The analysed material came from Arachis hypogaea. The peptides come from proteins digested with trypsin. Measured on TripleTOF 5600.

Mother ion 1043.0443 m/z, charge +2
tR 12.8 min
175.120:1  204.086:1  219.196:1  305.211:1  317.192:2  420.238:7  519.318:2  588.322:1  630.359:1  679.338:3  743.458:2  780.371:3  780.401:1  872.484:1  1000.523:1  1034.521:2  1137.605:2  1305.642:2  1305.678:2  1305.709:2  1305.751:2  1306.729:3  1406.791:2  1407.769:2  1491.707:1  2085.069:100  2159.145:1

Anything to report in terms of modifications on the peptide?
Yes. To report: an iTRAQ 8-plex tag on the N-terminus and carbamidomethylation on C3.

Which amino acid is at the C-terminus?
Arginine, R.

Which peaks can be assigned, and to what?
175.120	y1
305.211	intact tag
317.192	y3
420.238	b1
519.318	b2
630.359	y6
679.338	b3
780.401	b4
872.484	y8
1000.523	y9
1034.521	p-NH3²⁺
1137.605	y10
1305.678	y12
2085.069	p

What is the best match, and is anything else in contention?
1) [+304.2054]-DVC[+57.0215]TPAHQELALEAAR [high, 99%]

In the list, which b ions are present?
b1, b2, b3 and b4.